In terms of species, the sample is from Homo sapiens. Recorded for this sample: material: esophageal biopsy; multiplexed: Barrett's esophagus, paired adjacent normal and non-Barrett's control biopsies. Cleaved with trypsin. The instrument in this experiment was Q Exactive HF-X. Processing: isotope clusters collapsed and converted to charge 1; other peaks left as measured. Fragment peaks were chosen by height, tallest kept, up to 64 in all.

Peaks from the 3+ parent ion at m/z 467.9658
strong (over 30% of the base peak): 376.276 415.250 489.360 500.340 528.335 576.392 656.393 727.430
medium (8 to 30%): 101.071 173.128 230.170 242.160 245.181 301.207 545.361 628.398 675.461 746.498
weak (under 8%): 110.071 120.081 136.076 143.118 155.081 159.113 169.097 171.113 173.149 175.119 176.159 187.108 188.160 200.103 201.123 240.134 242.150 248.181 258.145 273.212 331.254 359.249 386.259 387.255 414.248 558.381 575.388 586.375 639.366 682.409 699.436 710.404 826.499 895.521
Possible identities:
1. (tmt)-ANIQAVSLK(tmt), 0.99
Mods: a TMT 6/10/11-plex tag on the N-terminus and a TMT 6/10/11-plex tag on K9
Elemental formula: C57[13C]8H114N14[15N]2O17
Calculated mass: 1400.8757 Da
Share of listed intensity explained: 91%
Species: Homo sapiens
Measured neutral mass: 1400.876 Da
Order not shown by the fragments: none
Fragment annotation: [(376.276, "y1"), (489.360, "y2"), (245.181, "y2 2+"), (576.392, "y3"), (675.461, "y4"), (746.498, "y5"), (301.207, "b1"), (415.250, "b2"), (528.335, "b3"), (656.393, "b4"), (727.430, "b5"), (826.499, "b6"), (359.249, "y1-NH3"), (558.381, "y3-H2O"), (639.366, "b4-NH3"), (710.404, "b5-NH3"), (895.521, "b7-H2O"), (273.212, "a1"), (387.255, "a2"), (500.340, "a3"), (628.398, "a4"), (699.436, "a5"), (143.118, "internal AV-CO"), (159.113, "internal VS-CO"), (169.097, "internal VS-H2O"), (171.113, "internal AV"), (173.128, "internal SL-CO"), (187.108, "internal VS"), (200.103, "internal QA"), (201.123, "internal SL"), (240.134, "internal AVS-H2O"), (242.150, "internal IQ"), (258.145, "internal AVS"), (101.071, "imm(Q)"), (230.170, "whole tag")]